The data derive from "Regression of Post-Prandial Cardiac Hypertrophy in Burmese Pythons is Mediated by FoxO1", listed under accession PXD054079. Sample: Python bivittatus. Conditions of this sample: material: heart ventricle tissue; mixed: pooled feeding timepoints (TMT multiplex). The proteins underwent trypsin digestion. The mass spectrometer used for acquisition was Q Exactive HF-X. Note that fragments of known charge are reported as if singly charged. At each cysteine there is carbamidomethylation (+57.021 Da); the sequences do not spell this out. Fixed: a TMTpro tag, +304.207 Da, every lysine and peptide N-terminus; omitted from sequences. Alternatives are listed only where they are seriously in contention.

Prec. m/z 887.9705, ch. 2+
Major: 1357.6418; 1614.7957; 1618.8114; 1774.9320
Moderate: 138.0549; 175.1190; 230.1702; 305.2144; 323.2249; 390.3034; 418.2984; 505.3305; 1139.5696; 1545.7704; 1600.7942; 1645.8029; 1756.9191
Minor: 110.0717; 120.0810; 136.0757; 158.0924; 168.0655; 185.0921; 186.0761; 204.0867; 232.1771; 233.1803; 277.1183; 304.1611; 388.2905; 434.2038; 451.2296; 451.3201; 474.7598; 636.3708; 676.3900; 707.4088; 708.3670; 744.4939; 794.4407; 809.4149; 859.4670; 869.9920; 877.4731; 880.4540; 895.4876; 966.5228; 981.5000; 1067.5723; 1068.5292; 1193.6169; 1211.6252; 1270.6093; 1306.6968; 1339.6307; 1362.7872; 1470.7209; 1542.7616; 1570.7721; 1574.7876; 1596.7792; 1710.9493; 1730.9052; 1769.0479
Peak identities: y1 = 175.12, y2 = 304.16, y3 = 451.23, y6 = 708.37, y7 = 809.41, y8 = 880.45, y9 = 981.50, y10 = 1068.53, y11 = 1139.57, y12 = 1270.61, y13 = 1357.64, b1 = 418.30, b2 = 505.33, b3 = 636.37, b4 = 707.41, b5 = 794.44, b6 = 895.49, b7 = 966.52, b8 = 1067.57, b10 = 1211.63, y1-NH3 = 158.09, y3-NH3 = 434.20, y13-H2O = 1339.63, b6-H2O = 877.47, b10-H2O = 1193.62, b11-H2O = 1306.70, a1 = 390.30, precursor = 1774.93, imm. F = 120.08, tag ion = 305.21
Possible sequences: {"ISMASTATGSIFER": 0.99}
Modifications: only the fixed ones
Monoisotopic mass: 1773.9256 Da
Precursor error: +0.5 ppm
Matched intensity: 52%
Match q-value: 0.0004
Source protein: Syndecan (SDC4, A0A9F2RAP0)
Protein positions: 102-115
Organism: Python bivittatus